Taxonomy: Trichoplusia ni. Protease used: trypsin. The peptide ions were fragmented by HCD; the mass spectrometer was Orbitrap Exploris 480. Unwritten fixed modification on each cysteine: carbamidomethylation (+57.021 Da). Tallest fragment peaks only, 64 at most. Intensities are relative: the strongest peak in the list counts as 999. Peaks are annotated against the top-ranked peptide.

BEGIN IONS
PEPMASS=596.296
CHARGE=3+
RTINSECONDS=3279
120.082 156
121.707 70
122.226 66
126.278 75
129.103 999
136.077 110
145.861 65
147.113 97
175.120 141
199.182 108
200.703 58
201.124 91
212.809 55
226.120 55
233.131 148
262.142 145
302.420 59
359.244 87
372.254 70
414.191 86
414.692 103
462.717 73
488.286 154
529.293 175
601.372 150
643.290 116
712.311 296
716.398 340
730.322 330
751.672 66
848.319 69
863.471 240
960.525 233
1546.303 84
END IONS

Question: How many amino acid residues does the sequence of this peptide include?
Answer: It has 16 residues.

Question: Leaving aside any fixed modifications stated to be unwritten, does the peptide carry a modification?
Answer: No, there is none to report.

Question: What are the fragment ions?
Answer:
| m/z | ion |
|---|---|
| 175.120 | y(1) +R |
| 359.244 | y(3) +AL |
| 488.286 | y(4) +E |
| 601.372 | y(5) +L |
| 716.398 | y(6) +D |
| 863.471 | y(7) +F |
| 960.525 | y(8) +P |
| 529.293 | y(9)++ +P |
| 643.290 | b(6) |
| 730.322 | b(7) +S |
| 414.191 | b(8)++ +P |
| 462.717 | b(9)++ +P |
| 712.311 | b(7)-H2O |
| 120.082 | Imm-F |

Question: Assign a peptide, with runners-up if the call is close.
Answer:
- SVDHGFSPPFDLEALR | 0.99

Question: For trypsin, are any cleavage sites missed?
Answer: No.

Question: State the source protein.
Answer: Oxidation resistance protein 1 (LOC113507684, A0A7E5X1X4), residues 218 to 233.

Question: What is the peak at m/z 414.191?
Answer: m/z 414.191 is b(8)++: the first 8 residues (SVDHGFSP), charge 2+.

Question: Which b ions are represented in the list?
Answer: b6, b7, b8 and b9.